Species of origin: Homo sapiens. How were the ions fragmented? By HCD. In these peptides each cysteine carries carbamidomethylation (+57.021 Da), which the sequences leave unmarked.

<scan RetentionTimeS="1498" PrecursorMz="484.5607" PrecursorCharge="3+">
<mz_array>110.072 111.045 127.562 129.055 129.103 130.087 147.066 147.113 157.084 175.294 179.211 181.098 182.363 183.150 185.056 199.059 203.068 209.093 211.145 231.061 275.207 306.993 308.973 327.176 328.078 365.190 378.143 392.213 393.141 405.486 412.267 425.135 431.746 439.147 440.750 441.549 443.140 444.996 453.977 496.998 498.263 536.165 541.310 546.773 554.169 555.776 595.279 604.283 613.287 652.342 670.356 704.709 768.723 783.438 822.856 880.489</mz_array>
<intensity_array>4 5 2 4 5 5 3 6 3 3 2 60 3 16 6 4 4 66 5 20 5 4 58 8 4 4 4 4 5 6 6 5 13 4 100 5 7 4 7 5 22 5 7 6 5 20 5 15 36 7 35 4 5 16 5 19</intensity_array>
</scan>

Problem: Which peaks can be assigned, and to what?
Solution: y1 (147.113), y2 (275.207), y3 (412.267), y4 (541.310), y5 (670.356), y6 (783.438), y7 (880.489), y7(2+) (440.750), y8(2+) (498.263), y9(2+) (555.776), y10(2+) (613.287), y11(3+) (441.549), y1-H2O (129.103), y1-NH3 (130.087), y5-H2O (652.342), y7-H2O(2+) (431.746), y9-H2O(2+) (546.773), y10-H2O(2+) (604.283), b2-H2O (209.093), b4-H2O (439.147), b5-H2O (554.169), internal PI-CO (183.150), internal DD-CO (203.068), internal PI (211.145), internal DD (231.061), internal PDDD (443.140), imm. H (110.072)

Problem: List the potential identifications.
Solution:
1) EPDDDPIEEHKK	99%